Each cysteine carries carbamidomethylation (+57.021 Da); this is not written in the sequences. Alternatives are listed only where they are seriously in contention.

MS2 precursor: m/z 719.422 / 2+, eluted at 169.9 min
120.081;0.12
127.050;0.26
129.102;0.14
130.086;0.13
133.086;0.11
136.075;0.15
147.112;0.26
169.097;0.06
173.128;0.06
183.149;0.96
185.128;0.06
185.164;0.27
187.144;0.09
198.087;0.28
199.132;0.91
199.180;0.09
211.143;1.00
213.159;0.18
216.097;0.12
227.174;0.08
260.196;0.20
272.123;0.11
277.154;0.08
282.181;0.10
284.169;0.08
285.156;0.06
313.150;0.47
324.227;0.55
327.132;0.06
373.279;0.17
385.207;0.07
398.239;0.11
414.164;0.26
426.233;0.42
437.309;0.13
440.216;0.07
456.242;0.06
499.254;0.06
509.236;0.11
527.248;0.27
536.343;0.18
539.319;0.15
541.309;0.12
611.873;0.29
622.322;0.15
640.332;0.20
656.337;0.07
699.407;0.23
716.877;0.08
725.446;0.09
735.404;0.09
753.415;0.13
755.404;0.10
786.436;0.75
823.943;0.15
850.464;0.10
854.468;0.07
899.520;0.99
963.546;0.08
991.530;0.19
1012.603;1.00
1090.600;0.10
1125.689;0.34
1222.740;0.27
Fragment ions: y1 +K = 147.112 | y2 +I = 260.196 | y3 +L = 373.279 | y4 +Y = 536.343 | y5 +Y = 699.407 | y6 +S = 786.436 | y7 +L = 899.520 | y8 +L = 1012.603 | y9 +L = 1125.689 | y10 +P = 1222.740 | y10^2+ = 611.873 | b2 +[+43.0058]-TA = 216.097 | b3 +P = 313.150 | b4 +L = 426.233 | b5 +L = 539.319 | y1-H2O = 129.102 | y1-NH3 = 130.086 | y6-NH3^2+ = 385.207 | b2-H2O = 198.087 | a3 = 285.156 | a4 = 398.239 | int AP = 169.097 | int PL-CO = 183.149 | int LL-CO = 199.180 | int PL = 211.143 | int LL = 227.174 | int YL = 277.154 | int APL = 282.181 | int PLL = 324.227 | int YY = 327.132 | int SYY = 414.164 | int PLLL = 437.309 | int YYL = 440.216 | int LSYY = 527.248 | imm(Y) = 136.075
Top candidate: [+43.0058]-TAPLLLSYYLIK
Conf.: near certain, 99%
Close rivals: none
Modifications: carbamylation on the N-terminus; Calculated mass: 1436.8279 Da; Share of listed intensity explained: 72%; Bond coverage: 10 of 11; Source protein: Nuclear pore complex protein Nup160 (NUP160, Q12769); Organism: Homo sapiens; Order not shown by the fragments: T1-A2

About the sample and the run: The sample material stems from Homo sapiens. The proteins underwent trypsin digestion. Which fragmentation method? HCD.